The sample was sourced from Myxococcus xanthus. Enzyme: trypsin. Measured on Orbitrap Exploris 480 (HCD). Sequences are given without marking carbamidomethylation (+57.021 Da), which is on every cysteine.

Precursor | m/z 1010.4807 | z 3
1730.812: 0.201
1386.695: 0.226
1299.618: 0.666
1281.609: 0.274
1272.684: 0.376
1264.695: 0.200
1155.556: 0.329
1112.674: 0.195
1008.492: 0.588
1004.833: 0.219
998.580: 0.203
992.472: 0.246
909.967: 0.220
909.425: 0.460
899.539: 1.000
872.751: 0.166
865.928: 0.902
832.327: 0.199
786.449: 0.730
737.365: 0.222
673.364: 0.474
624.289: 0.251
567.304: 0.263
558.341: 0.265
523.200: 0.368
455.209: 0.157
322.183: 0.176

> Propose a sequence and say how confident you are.
LHAACALGDVFGSPSCNCNVLLDQALAR
Probability correct: 0.99

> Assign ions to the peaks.
m/z 322.183: b3
m/z 455.209: b9^2
m/z 558.341: y5
m/z 624.289: b6
m/z 673.364: y6
m/z 737.365: b7
m/z 786.449: y7
m/z 865.928: y15^2
m/z 899.539: y8
m/z 909.425: b9
m/z 998.580: y9
m/z 1008.492: b10
m/z 1155.556: b11
m/z 1272.684: y11
m/z 1281.609: b13-H2O
m/z 1299.618: b13
m/z 1386.695: y12
m/z 1730.812: y15

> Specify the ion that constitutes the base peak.
m/z 899.539: y8, the last 8 residues (LLDQALAR), charge 1+.

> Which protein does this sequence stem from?
3,4-dihydroxy-2-butanone 4-phosphate synthase (ribB, A0AAE6G099), residues 268 to 295.

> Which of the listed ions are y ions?
y5, y6, y7, y8, y9, y11, y12 and y15.